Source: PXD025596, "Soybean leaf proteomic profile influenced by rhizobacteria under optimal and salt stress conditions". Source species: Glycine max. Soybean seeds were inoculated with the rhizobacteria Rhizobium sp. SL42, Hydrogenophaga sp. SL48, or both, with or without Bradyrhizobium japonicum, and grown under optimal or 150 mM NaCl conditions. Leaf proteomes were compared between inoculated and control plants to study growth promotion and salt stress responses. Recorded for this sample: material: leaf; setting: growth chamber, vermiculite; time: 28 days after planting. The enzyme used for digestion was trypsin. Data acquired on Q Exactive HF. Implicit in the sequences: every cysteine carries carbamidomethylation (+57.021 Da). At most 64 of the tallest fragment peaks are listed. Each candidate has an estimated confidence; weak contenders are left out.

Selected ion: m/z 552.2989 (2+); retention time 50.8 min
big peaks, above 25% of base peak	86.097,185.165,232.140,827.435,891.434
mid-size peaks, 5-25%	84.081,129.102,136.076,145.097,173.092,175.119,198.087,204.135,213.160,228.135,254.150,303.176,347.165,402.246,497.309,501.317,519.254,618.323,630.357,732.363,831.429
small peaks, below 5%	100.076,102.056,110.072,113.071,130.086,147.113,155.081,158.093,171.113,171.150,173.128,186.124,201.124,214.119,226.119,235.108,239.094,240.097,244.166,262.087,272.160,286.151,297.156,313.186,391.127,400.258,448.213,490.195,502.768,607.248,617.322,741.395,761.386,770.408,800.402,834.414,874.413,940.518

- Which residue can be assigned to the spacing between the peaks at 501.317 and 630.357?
  The residue matching the gap of 129.040 is glutamate (E), residue mass 129.043.

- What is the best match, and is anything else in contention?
  VIGGM(+15.99)EVVQR [confident, 99%]

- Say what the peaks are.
  immonium L/I = 86.097 | a2 = 185.165 | y8-CH4SO = 827.435 | y8 = 891.434 | y1 = 175.119 | b2 = 213.160 | y5 = 630.357 | y3 = 402.246 | y4 = 501.317 | y2 = 303.176 | internal-VQ = 228.135 | y8-NH3 = 874.413 | y7 = 834.414 | internal-IG = 171.113 | internal-GGM(+15.99) = 262.087 | y9-CH4SO = 940.518 | immonium E = 102.056 | y9++ = 502.768 | y2-NH3 = 286.151 | internal-GGM(+15.99)E = 391.127 | y1-NH3 = 158.093

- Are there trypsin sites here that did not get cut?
  No missed sites.

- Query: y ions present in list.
  y1, y2, y3, y4, y5, y7, y8 and y9.

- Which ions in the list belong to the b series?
  b2.